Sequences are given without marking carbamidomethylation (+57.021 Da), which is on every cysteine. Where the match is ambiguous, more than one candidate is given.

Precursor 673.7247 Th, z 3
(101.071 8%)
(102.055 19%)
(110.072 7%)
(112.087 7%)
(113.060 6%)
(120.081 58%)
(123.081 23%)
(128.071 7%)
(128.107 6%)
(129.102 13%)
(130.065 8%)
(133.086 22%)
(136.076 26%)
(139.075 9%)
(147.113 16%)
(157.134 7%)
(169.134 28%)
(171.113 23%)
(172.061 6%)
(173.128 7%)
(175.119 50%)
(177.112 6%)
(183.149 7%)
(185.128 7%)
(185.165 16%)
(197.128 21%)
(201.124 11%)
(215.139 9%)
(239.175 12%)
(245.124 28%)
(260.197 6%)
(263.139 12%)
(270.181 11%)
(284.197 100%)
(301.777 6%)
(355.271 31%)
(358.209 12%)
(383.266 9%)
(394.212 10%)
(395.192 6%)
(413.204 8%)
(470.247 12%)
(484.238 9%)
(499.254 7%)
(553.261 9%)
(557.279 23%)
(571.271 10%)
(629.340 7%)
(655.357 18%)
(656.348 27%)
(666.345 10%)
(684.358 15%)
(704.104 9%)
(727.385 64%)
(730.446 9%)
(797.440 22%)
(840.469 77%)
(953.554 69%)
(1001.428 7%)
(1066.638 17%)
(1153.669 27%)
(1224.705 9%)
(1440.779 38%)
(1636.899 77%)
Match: LGLVPVSEASIIIAVSSAHR
How sure: near certain, 99%
Formula: C90H155N25O27
Precursor error: -0.1 ppm
Matched intensity: 64%
Bond coverage: 14 of 19
Protein: Molybdopterin synthase catalytic subunit (MOCS2, O96007)
Residues: 125-144
Taxon: Homo sapiens
Order not shown by the fragments: L1-G2, P5-V6, S7-E8, S17-H19
Peak identities:
- E immonium, 102.06
- H immonium, 110.07
- R-NH3 immonium, 112.09
- internal-IA-CO, 157.13
- internal-VP-CO, 169.13
- b2, 171.11
- internal-SI-CO, 173.13
- y1, 175.12
- internal-IA, 185.13
- internal-VP, 197.13
- internal-SI, 201.12
- internal-GLV, 270.18
- b3, 284.20
- a4, 355.27
- b4, 383.27
- internal-PVSE, 413.20
- y4, 470.25
- internal-PVSEA, 484.24
- y5, 557.28
- internal-PVSEAS, 571.27
- y6, 656.35
- y7, 727.39
- y8, 840.47
- y9, 953.55
- y10, 1066.64
- y11, 1153.67
- y12, 1224.71
- y14, 1440.78
- y16, 1636.90

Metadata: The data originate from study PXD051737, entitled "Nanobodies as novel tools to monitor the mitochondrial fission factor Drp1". The sample derives from Homo sapiens. Conditions of this sample: strain: HEK293; material: cell lysate pull-down (bound fraction); extract: nanotrap immunoprecipitation. For digestion, trypsin was used. Tandem mass spectra were obtained on Q Exactive HF. Charge deconvolution was applied to those fragments whose charge was readable.